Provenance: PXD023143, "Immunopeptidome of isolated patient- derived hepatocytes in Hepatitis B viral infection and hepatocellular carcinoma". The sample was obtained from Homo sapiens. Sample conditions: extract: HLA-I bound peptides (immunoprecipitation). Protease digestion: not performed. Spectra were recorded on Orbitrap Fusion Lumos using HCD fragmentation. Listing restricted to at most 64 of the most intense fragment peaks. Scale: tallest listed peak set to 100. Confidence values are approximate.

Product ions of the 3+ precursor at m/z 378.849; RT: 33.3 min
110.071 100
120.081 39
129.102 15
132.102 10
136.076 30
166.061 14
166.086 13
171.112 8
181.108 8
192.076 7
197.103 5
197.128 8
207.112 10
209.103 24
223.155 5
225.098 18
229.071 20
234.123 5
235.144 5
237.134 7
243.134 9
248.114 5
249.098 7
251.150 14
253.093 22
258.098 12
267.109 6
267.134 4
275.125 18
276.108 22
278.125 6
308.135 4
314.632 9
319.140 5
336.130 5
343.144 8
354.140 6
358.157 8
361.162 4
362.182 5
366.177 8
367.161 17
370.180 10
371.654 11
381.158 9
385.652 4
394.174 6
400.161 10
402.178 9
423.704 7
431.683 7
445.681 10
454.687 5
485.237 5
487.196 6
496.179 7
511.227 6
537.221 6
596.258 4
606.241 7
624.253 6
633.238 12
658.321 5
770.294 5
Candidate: LHDFHSHEI (0.98)
Mods: none
Elemental formula: C51H71N15O15
Bonds covered: 5 of 8
Observed mass: 1133.525 Da
Order not shown by the fragments: F4-H5, S6-E8
Identified fragments: 132.102 y(1) | 485.237 y(4) | 511.227 y(8)^2+ | 251.150 b(2) | 366.177 b(3) | 243.134 y(2)-18 | 223.155 a(2) | 336.130 internal-SHE-18 | 354.140 internal-SHE | 400.161 internal-HDF | 487.196 internal-DFHS | 537.221 internal-HDFH | 110.071 immonium H | 120.081 immonium F